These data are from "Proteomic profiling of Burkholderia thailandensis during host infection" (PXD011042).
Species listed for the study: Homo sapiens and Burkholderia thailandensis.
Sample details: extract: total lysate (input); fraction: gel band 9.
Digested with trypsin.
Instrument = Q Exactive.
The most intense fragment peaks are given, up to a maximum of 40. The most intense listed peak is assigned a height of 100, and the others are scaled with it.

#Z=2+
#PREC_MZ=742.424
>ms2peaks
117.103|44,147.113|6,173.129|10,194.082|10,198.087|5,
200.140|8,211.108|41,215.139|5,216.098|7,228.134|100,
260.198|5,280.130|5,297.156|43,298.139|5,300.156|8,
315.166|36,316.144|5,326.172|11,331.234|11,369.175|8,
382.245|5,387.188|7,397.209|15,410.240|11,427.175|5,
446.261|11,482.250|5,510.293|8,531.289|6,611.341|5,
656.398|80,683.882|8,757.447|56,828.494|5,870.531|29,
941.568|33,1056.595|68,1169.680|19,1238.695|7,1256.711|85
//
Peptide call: VQSIDALTPLDALK
Est. probability: 0.99
Chemical formula: C66H114N16O22
Theoretical neutral mass: 1482.8294 Da
From protein: Undecaprenyl-diphosphatase 1 (uppP1, Q2SYE1)
Measured neutral mass: 1482.833 Da
Annotated peaks: 228.134 b2 | 1256.711 y12 | 656.398 y6 | 1056.595 y10 | 757.447 y7 | 297.156 b3-H2O | 211.108 b2-NH3 | 315.166 b3 | 941.568 y9 | 870.531 y8 | 1169.680 y11 | 397.209 internal PLDA | 331.234 y3 | 410.240 b4-H2O | 446.261 y4 | 326.172 internal PLD | 683.882 y13-H2O++ | 510.293 internal PLDAL | 300.156 internal IDA | 200.140 a2 | 216.098 internal QS | 387.188 internal SIDA | 1238.695 y12-H2O | 147.113 y1 | 298.139 b3-NH3 | 215.139 internal LT | 260.198 y2 | 198.087 internal QS-H2O